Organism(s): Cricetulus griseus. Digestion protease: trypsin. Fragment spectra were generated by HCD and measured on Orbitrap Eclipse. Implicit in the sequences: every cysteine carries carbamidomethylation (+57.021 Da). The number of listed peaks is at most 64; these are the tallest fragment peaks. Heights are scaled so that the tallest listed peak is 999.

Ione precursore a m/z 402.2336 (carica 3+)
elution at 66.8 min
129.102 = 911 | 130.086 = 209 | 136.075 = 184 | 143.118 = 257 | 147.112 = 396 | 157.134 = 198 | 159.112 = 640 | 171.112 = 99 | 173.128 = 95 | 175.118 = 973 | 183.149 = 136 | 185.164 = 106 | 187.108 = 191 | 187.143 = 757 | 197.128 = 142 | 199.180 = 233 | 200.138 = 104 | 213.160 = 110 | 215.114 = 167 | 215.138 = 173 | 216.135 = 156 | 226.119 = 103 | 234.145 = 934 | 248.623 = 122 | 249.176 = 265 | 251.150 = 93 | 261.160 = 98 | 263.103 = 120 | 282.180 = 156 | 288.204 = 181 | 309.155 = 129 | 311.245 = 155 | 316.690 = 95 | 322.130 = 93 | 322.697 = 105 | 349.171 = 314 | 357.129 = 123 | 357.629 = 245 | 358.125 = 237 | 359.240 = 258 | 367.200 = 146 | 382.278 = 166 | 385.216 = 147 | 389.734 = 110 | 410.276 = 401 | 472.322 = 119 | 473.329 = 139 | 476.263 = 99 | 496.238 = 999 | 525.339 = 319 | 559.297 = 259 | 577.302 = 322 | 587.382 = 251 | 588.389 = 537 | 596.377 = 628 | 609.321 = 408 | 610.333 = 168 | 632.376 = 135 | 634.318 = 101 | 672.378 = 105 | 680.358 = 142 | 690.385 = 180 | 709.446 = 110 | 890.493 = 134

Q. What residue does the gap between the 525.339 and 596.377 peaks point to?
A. The gap is 71.038, which matches alanine (A), residue mass 71.037.

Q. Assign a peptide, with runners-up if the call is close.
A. SVKPLALFDSK - 0.99

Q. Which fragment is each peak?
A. 129.102 is y1-18 | 130.086 is y1-17 | 147.112 is y1 | 159.112 is a2 | 187.108 is b2 | 216.135 is y2-18 | 234.145 is y2 | 248.623 is y4^2 | 282.180 is PLA internal | 349.171 is y3 | 410.276 is KPLA internal | 496.238 is y4 | 525.339 is b5 | 596.377 is b6 | 609.321 is y5 | 680.358 is y6 | 890.493 is y8

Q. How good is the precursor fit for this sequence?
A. The m/z calculates to 402.2361, so the error is -6.1 ppm.